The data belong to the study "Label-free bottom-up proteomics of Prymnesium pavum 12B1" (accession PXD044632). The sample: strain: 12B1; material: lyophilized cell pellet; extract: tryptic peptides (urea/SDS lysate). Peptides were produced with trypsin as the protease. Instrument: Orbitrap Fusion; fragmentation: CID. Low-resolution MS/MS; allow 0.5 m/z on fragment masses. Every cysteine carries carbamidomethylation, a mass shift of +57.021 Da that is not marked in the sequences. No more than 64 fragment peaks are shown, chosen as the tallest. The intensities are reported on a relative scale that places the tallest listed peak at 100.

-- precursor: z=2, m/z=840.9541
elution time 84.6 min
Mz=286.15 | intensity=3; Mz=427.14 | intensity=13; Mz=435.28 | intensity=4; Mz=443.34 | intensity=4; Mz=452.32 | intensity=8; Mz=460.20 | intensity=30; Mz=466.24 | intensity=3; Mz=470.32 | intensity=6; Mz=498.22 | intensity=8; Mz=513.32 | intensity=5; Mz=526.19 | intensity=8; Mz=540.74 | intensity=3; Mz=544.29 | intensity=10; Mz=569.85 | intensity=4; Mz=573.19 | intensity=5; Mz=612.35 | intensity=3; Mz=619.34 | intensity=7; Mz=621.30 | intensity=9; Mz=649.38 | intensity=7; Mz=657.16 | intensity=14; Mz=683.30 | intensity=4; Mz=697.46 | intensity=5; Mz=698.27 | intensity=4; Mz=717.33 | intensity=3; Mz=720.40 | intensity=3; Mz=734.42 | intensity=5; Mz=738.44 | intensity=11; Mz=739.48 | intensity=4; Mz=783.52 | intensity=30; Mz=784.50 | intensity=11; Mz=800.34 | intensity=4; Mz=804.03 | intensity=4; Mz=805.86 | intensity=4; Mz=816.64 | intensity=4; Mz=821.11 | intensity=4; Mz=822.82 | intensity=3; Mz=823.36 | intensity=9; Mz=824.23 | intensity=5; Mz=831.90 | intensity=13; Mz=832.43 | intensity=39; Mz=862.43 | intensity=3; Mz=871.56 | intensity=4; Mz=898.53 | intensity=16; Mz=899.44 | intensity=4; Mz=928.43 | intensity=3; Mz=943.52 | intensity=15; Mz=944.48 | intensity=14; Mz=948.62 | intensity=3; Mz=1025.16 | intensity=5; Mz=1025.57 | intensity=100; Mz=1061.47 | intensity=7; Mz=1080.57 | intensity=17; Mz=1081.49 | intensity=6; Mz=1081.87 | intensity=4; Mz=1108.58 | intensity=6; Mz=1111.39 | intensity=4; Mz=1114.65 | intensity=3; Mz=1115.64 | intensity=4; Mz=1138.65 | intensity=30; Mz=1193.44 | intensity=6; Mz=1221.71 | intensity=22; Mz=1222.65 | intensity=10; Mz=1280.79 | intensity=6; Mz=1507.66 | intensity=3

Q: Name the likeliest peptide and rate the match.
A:
- SSIISLHCPLLPSTR, probability 99%

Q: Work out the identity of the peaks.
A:
443.34,y4-NH3
460.20,y4
470.32,b5-H2O
697.46,y12^2
720.40,b7-H2O
738.44,b7
739.48,b7+i
783.52,y7
784.50,y7+i
832.43,p-H2O^2
898.53,b8
899.44,b8+i
943.52,y8
1080.57,y9
1081.49,y9+i
1108.58,b10
1221.71,b11
1222.65,b11+i
1280.79,y11